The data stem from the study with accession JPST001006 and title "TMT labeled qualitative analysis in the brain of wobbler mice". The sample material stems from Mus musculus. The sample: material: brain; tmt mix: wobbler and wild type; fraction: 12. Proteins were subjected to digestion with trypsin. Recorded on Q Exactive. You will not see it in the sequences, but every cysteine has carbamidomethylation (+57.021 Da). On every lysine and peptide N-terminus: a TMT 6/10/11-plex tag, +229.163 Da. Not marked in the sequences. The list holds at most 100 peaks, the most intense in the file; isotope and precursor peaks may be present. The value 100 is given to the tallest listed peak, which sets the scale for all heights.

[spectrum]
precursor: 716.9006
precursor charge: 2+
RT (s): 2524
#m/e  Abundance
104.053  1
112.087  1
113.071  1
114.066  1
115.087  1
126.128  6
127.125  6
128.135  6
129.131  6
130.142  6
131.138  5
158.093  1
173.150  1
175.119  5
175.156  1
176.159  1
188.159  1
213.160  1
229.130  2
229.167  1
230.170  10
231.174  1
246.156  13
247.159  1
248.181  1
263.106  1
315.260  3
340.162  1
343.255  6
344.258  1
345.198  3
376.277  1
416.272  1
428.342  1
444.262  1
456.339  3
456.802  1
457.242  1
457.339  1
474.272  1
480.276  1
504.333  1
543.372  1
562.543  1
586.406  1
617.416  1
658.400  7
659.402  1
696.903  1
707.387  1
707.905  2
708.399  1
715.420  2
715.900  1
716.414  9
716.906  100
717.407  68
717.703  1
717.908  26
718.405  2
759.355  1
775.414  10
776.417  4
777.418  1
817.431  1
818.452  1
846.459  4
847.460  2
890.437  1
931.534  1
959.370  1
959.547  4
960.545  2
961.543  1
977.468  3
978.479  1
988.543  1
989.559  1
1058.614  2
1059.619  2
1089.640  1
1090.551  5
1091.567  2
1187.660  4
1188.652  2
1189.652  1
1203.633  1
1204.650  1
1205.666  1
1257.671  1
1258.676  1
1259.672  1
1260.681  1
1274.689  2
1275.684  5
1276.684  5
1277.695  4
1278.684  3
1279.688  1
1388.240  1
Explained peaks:
mz,ion
175.119,y_1
246.156,y_2
474.272,y_4
775.414,y_7
890.437,y_8
977.468,y_9
1090.551,y_10
343.255,b_1
456.339,b_2
543.372,b_3
658.400,b_4
846.459,b_6
959.547,b_7
1058.614,b_8
1187.660,b_9
1258.676,b_10
158.093,y_1-17
229.130,y_2-17
457.242,y_4-17
315.260,a_1
428.342,a_2
707.905,precursor-18^2
716.906,precursor^2
213.160,int. LV
104.053,imm M
112.087,imm R-17
230.170,cleaved tag
126.128,tag reporter
127.125,tag reporter
128.135,tag reporter
129.131,tag reporter
130.142,tag reporter
131.138,tag reporter
231.174,cleaved tag iso1
247.159,y_2 iso1
344.258,b_1 iso1
457.339,b_2 iso1
659.402,b_4 iso1
717.407,precursor^2 iso1
717.908,precursor^2 iso2
718.405,precursor^2 iso3
776.417,y_7 iso1
777.418,y_7 iso2
847.460,b_6 iso1
960.545,b_7 iso1
961.543,b_7 iso2
978.479,y_9 iso1
1059.619,b_8 iso1
1259.672,b_10 iso1
1260.681,b_10 iso2
Best hit: LLSDGMLVEAR
Probability: 99%
Competing matches: n/a
Modified residues: only the fixed ones | Calculated mass: 1431.7958 Da | Intensity explained: 84% | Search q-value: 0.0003 | Species: Mus musculus | Measured neutral mass: 1431.787 Da